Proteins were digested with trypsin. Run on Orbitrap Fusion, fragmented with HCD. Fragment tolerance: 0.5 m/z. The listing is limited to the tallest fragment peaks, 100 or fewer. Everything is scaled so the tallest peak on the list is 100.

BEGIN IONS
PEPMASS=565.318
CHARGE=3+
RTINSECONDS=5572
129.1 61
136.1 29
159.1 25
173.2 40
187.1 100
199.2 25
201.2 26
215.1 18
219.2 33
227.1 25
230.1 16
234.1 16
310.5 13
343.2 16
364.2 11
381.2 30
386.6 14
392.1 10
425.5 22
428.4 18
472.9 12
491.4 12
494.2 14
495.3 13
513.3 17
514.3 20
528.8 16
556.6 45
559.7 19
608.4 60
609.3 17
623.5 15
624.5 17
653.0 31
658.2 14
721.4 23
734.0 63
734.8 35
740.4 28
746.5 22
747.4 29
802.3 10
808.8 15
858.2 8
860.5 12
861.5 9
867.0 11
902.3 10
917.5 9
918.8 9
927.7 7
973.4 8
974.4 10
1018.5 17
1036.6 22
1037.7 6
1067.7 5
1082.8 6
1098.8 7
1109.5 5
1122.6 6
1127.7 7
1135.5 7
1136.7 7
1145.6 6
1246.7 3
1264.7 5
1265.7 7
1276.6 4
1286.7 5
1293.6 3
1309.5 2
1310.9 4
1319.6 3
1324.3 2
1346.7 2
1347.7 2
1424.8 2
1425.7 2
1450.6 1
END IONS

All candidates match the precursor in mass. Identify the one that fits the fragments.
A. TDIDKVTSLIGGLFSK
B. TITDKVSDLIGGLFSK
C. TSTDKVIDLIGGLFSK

Answer: B
How many b and y ions match? 7 for A, 13 for B and 7 for C.

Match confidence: almost certain
Peak labels: 234.1 [y2 +SK], 381.2 [y3 +F], 494.2 [y4 +L], 608.4 [y6 +GG], 721.4 [y7 +I], 1036.6 [y10 +SDL], 740.4 [y14^2+], 215.1 [b2 +TI], 860.5 [b8], 129.1 [y1-H2O], 364.2 [y3-NH3], 1018.5 [y10-H2O], 1246.7 [y12-NH3], 623.5 [y12-H2O^2+], 187.1 [a2], 609.3 [y6 isotope], 1037.7 [y10 isotope]